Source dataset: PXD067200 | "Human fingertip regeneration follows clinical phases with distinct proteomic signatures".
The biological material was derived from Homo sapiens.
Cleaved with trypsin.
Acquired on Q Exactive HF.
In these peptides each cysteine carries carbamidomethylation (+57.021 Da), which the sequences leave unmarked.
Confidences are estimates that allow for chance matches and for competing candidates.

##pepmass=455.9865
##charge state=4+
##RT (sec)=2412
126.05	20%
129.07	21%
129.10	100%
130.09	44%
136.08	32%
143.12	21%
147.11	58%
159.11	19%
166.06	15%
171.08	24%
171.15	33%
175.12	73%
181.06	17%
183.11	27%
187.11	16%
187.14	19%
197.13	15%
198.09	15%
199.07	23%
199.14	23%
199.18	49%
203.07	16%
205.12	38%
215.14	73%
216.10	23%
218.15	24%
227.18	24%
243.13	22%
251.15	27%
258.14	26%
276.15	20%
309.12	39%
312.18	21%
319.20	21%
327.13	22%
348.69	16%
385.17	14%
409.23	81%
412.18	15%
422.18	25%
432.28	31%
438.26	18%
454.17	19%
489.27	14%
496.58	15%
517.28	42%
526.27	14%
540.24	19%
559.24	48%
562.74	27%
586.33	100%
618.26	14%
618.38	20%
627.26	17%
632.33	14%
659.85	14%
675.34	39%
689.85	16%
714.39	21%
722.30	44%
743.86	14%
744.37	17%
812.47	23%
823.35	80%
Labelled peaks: 147.11 y1+ | 218.15 y2+ | 319.20 y3+ | 432.28 y4+ | 618.38 y6+ | 812.47 y8+ | 632.33 y12++ | 689.85 y13++ | 216.10 b2+ | 129.10 y1-H2O+ | 130.09 y1-NH3+ | 198.09 b2-H2O+ | 199.07 b2-NH3+ | 327.13 b3-NH3+ | 540.24 b5-H2O+ | 627.26 b6-H2O+
Putative peptide: QSQVDSQHVGHSVLTAK
Conf.: 0.99
Mods: none; Formula: C76H125N25O27; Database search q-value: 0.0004; Source protein: Apolipoprotein B-100 (APOB, P04114)